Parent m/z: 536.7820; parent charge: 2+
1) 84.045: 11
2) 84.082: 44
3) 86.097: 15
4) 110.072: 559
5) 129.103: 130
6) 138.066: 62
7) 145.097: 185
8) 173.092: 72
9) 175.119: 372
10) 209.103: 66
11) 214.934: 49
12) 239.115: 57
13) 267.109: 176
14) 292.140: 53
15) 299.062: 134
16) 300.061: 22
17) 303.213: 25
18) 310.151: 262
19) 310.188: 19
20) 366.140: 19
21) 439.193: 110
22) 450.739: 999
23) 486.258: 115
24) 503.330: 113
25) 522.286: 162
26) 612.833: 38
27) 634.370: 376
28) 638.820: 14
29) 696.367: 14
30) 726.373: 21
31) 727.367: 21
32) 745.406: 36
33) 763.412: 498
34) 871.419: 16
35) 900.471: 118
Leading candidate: TAHEMSLKR (confidence 99%)
Chemical formula: C44H77N15O14S | Calculated mass: 1071.5495 Da | Precursor mass error: -0.1 ppm | Share of listed intensity explained: 86% | Backbone bonds with an ion: 7 of 8 | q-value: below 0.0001 | Protein: Nuclear receptor corepressor 1 (Ncor1, Q60974) | Protein positions: 1248-1256 | Species: Mus musculus | Neutral mass: 1071.549 Da | Residues the ladder does not order: S6-L7
Peak annotations: 84.045 is imm(E-H2O) | 84.082 is imm(K-NH3) | 86.097 is imm(L/I) | 110.072 is imm(H) | 145.097 is a2 | 173.092 is b2 | 175.119 is y1 | 209.103 is AH internal | 239.115 is HE-CO internal | 267.109 is HE internal | 292.140 is b3-H2O | 303.213 is y2 | 310.151 is b3 | 439.193 is b4 | 450.739 is y7++ | 486.258 is y8++ | 503.330 is y4 | 634.370 is y5 | 745.406 is y6-H2O | 763.412 is y6 | 900.471 is y7

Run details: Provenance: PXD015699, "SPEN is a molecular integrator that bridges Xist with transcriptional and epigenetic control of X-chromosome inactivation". Organism(s): Mus musculus. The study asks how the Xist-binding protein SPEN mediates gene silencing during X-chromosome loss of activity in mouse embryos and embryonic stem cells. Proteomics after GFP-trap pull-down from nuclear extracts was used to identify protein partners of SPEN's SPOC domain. Experimental condition: material: nuclear extract; extract: GFP-trap immunoprecipitate. The peptides come from proteins digested with trypsin. Note that the data were acquired on Q Exactive HF-X with HCD fragmentation.